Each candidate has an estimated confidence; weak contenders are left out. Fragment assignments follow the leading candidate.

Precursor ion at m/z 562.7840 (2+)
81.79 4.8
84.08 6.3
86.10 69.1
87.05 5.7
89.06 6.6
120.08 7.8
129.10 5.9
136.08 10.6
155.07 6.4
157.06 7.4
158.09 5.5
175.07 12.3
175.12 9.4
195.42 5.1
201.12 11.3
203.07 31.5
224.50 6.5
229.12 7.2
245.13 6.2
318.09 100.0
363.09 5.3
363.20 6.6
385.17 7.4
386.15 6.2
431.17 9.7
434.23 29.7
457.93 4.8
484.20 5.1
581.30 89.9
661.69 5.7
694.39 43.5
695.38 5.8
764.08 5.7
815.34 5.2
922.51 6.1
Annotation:
175.12: y1 +R
363.20: y3 +ST
434.23: y4 +A
581.30: y5 +F
694.39: y6 +L
922.51: y8 +DL
203.07: b2 +SD
318.09: b3 +D
431.17: b4 +L
158.09: y1-NH3
175.07: a2
201.12: internal-DL-CO
229.12: internal-DL
86.10: L/I immonium
120.08: F immonium
Peptide candidates:
1. SDDLLFASTR [near certain]
Modified residues: none
Theoretical neutral mass: 1123.5510 Da
Mass error: +2.2 ppm
Matched intensity: 78%
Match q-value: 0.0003

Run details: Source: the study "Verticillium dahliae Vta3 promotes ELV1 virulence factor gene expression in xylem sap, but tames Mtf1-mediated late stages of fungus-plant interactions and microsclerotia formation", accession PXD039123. The material is from Verticillium dahliae JR2. Mycelium grown 5 days in potato dextrose medium; protein extraction, GFP-Trap agarose pull-down, chloroform-methanol extraction, trypsin digest with RapiGest, StageTip cleanup; nanoLC-MS/MS on Q Exactive HF (HCD), MaxQuant/Perseus label-free analysis. Sample details: strain: JR2; material: mycelium; medium: potato dextrose medium; time: 5 days growth; extract: GFP-Trap pull-down eluate. The proteins underwent trypsin digestion. The instrument used was Q Exactive HF. Where isotope peaks gave a fragment's charge, it was converted to its singly charged m/z.